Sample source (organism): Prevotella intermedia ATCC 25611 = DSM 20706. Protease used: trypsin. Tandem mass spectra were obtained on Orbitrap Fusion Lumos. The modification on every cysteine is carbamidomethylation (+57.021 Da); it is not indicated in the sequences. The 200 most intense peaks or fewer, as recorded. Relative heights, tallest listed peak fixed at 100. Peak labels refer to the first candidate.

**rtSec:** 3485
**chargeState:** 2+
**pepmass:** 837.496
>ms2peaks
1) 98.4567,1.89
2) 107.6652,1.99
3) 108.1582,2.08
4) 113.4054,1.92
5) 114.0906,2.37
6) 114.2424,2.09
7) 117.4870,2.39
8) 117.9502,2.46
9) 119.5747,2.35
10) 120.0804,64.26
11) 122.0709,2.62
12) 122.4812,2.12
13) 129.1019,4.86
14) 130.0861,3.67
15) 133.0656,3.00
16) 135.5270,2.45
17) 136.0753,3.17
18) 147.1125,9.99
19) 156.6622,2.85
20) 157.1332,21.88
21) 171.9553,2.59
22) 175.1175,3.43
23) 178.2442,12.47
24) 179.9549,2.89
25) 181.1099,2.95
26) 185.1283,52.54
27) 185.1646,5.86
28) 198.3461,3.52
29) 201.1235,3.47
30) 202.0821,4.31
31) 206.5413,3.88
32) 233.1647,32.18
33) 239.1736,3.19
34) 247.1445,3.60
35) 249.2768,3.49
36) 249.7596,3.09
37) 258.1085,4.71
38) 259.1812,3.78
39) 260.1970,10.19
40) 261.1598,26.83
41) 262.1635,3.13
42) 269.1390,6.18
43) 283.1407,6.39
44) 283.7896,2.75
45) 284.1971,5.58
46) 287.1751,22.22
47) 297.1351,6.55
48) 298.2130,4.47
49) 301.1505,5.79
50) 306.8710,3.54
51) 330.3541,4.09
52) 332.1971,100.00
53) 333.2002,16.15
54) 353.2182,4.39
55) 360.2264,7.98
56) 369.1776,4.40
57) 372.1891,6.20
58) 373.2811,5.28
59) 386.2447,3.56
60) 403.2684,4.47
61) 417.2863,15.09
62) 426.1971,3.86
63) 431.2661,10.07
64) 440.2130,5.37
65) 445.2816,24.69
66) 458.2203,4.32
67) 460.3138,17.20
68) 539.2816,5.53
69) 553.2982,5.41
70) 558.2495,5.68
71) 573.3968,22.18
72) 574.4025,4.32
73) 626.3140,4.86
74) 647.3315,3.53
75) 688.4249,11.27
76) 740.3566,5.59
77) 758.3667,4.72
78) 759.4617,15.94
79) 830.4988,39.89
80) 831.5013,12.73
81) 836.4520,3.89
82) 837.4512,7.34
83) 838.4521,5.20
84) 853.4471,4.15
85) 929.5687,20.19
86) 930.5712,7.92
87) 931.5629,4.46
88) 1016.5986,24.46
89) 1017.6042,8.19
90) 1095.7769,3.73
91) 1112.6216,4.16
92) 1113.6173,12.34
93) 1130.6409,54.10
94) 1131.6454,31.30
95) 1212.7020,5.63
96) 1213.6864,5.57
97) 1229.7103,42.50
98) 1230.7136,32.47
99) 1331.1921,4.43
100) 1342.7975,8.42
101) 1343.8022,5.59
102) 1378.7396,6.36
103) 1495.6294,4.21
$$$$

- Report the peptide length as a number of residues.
  Length: 16 residues.

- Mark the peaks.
  y_1 (147.11); y_2 (260.20); y_3 (373.28); y_4 (460.31); y_5 (573.40); y_6 (688.42); y_7 (759.46); y_8 (830.50); y_9 (929.57); y_10 (1016.60); y_11 (1130.64); y_12 (1229.71); y_13 (1342.80); b_2 (185.13); b_3 (332.20); b_4 (445.28); y_1-H2O (129.10); y_1-NH3 (130.09); y_11-H2O (1112.62); y_11-NH3 (1113.62); a_2 (157.13); a_4 (417.29); internal LS (201.12); internal NS (202.08); internal LF-CO (233.16); internal AAD (258.11); internal LF (261.16); internal VNS-H2O (283.14); internal VNS (301.15); internal FIV (360.23); internal NSVA (372.19); Imm-F (120.08); internal LF 13C (262.16); b_3 13C (333.20); y_5 13C (574.40); y_8 13C (831.50); y_9 13C (930.57); y_10 13C (1017.60); y_11 13C (1131.65); y_12 13C (1230.71); y_13 13C (1343.80)

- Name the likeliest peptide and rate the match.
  {"ALFIVNSVAADLSILK": 0.99}

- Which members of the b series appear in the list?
  b2, b3 and b4.

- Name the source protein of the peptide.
  Probable glycine dehydrogenase (decarboxylating) subunit 1 (gcvPA, A0A2D3N8A3), residues 234 to 249; number of other genes with the same peptide: 1.

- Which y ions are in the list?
  y1, y2, y3, y4, y5, y6, y7, y8, y9, y10, y11, y12 and y13.

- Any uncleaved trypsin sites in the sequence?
  There are none.